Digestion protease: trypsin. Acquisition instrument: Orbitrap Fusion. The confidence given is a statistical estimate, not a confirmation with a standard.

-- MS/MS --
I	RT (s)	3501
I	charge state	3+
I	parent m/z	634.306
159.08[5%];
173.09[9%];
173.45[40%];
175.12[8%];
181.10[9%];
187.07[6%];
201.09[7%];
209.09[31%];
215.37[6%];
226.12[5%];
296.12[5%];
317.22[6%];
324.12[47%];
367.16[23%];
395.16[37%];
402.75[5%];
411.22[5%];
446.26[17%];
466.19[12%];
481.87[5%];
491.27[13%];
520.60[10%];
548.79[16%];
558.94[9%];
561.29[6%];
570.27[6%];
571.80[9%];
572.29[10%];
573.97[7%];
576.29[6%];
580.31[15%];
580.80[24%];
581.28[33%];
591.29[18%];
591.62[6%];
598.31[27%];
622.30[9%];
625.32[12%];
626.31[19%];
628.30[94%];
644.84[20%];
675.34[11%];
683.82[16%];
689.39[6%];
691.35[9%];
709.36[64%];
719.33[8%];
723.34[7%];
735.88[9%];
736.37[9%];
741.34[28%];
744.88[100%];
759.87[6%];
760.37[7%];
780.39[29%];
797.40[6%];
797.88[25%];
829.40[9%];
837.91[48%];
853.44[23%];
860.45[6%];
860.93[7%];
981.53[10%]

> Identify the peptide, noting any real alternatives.
EPDAAEEQRWKDEGIK - 0.99

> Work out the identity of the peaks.
y12²⁺ 744.88, prec-H2O³⁺ 628.30, y11²⁺ 709.36, y14²⁺ 837.91, b3-H2O 324.12, b4-H2O 395.16, b2-H2O 209.09, y13²⁺ 780.39, y10²⁺ 644.84, y15³⁺ 591.29, y4 446.26, y9²⁺ 580.31, b5-H2O 466.19, y13³⁺ 520.60, y12-NH3²⁺ 736.37, y12-H2O²⁺ 735.88, y14-NH3²⁺ 829.40, internal AE-CO 173.09, y14³⁺ 558.94, b12-H2O²⁺ 719.33, internal AE 201.09, internal DA 187.07, y5 561.29, y3 317.22, y6 689.39, internal DA-CO 159.08